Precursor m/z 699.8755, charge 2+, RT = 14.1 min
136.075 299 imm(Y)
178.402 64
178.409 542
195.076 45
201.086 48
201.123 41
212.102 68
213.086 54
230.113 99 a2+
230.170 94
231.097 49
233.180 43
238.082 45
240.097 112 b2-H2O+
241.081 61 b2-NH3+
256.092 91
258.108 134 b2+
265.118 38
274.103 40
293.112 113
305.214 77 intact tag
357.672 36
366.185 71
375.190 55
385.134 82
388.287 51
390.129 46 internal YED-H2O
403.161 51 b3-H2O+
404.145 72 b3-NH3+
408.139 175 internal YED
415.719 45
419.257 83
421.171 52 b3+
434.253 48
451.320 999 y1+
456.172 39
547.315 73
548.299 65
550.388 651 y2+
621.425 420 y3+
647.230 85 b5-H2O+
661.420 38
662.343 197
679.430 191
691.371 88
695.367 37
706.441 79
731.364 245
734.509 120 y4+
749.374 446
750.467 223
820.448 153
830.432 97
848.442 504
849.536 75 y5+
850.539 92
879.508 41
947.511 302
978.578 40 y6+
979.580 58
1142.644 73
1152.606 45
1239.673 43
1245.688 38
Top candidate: QEYEDIAVK[TMTpro] (prob. 99%)
Molecular formula: C56[13C]7H100N12[15N]2O21
Theoretical neutral mass: 1397.7363 Da
Matched intensity: 42%
Backbone bonds with an ion: 7 of 8
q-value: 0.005
Source protein: UDP-N-acetylglucosamine--peptide N-acetylglucosaminyltransferase 110 kDa subunit (OGT, O15294)
Residues: 974-982
Protein's organism: Homo sapiens
Residues the ladder does not order: Q1-E2

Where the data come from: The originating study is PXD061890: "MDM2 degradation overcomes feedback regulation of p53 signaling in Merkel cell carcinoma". The sample derives from Homo sapiens. The peptides come from proteins digested with trypsin. Fragmentation: HCD; instrument: Orbitrap Fusion Lumos.